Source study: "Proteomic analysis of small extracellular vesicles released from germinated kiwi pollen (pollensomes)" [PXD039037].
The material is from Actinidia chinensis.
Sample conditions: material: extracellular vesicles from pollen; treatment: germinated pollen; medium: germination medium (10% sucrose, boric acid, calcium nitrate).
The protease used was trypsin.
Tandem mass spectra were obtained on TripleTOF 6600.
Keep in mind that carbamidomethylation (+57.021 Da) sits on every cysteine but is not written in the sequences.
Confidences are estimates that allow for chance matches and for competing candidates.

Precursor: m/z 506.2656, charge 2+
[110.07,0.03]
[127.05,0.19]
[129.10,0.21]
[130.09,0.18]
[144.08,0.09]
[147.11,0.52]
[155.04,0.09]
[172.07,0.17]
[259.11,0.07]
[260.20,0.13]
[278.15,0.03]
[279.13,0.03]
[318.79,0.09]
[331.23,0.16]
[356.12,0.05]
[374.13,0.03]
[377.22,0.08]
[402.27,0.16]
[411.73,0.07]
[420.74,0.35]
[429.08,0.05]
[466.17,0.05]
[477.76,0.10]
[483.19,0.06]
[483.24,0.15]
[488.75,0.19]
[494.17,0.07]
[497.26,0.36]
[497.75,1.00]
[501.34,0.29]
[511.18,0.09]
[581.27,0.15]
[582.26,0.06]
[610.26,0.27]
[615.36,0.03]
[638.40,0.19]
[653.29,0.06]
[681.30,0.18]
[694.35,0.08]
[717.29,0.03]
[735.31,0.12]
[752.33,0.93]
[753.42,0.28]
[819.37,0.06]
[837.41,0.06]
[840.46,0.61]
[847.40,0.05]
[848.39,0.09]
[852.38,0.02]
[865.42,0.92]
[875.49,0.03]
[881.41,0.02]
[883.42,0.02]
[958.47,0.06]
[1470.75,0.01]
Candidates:
1) GNSDHVAAIK	very strong
Modifications: none
Theoretical neutral mass: 1010.5145 Da
Explained intensity: 81%
Backbone bonds with an ion: 9 of 9
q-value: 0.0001
Protein: 14-3-3-like protein (CEY00_Acc06786, A0A2R6RGR6)
Order taken from the database: none
Identified fragments:
147.11  y1
260.20  y2
331.23  y3
402.27  y4
501.34  y5
638.40  y6
753.42  y7
377.22  y7++
840.46  y8
420.74  y8++
477.76  y9++
172.07  b2
259.11  b3
374.13  b4
511.18  b5
610.26  b6
681.30  b7
752.33  b8
865.42  b9
130.09  y1-NH3
411.73  y8-H2O++
155.04  b2-NH3
356.12  b4-H2O
494.17  b5-NH3
735.31  b8-NH3
847.40  b9-H2O
848.39  b9-NH3
497.26  parent-H2O++
497.75  parent-NH3++
110.07  immonium H